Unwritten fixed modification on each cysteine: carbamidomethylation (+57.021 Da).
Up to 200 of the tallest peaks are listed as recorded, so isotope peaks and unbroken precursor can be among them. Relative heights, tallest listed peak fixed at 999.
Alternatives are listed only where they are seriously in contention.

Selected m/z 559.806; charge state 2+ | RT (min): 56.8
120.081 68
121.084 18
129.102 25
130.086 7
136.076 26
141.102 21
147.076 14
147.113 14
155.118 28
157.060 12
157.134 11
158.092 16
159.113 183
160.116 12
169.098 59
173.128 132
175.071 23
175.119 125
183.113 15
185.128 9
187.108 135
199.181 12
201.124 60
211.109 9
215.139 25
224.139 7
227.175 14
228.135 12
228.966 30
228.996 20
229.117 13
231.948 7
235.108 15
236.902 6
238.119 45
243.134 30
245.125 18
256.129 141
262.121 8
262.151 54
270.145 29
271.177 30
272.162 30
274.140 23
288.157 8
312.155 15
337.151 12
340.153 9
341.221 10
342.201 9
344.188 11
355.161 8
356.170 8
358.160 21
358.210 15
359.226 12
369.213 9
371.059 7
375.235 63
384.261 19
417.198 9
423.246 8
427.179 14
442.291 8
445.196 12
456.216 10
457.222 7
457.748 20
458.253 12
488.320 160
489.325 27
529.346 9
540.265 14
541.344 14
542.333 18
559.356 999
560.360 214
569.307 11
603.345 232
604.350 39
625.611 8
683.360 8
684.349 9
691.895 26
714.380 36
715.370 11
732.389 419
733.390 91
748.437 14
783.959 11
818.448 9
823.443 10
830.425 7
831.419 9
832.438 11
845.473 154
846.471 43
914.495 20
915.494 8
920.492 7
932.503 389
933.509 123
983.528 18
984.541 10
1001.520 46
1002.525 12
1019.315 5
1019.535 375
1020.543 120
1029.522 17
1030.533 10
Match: VSSLEDLLSR
Probability: 99%
Modified residues: none
Elemental formula: C47H83N13O18
Calculated monoisotopic mass: 1117.5979 Da
Bond coverage: 9 of 9
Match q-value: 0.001
Explained peaks: y1+ 175.119; y2+ 262.151; y3+ 375.235; y4+ 488.320; y5+ 603.345; y6+ 732.389; y7+ 845.473; y8+ 932.503; y9+ 1019.535; b2+ 187.108; b3+ 274.140; y1-NH3+ 158.092; y2-NH3+ 245.125; y3-NH3+ 358.210; y6-H2O+ 714.380; y8-H2O+ 914.495; y8-H2O++ 457.748; y9-H2O+ 1001.520; b2-H2O+ 169.098; b3-H2O+ 256.129; b4-H2O+ 369.213; a2+ 159.113; internal SS-CO 147.076; internal SS-H2O 157.060; internal SL-CO 173.128; internal SS 175.071; internal SL-H2O 183.113; internal LL-CO 199.181; internal SL 201.124; internal LE-CO 215.139; internal LL 227.175; internal DL 229.117; internal LE 243.134; internal SSL-H2O 270.145; internal SSL 288.157; internal LED-H2O 340.153; internal DLL 342.201; internal LED 358.160; internal SSLE 417.198; internal SLED 445.196; a2+ isotope 160.116; y8-H2O++ isotope 458.253; y4+ isotope 489.325; y5+ isotope 604.350; y6+ isotope 733.390; y7+ isotope 846.471; y8-H2O+ isotope 915.494; y8+ isotope 933.509; y9-H2O+ isotope 1002.525; y9+ isotope 1020.543

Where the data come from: Recorded for this sample: organism: Metallosphaera javensis and Candidatus Micrarchaeota ARM-1; material: whole cells; treatment: co-culture with symbiont ARM-1. Cleaved with trypsin. The fragmentation method was HCD, and the measurements were made on Orbitrap Exploris 480.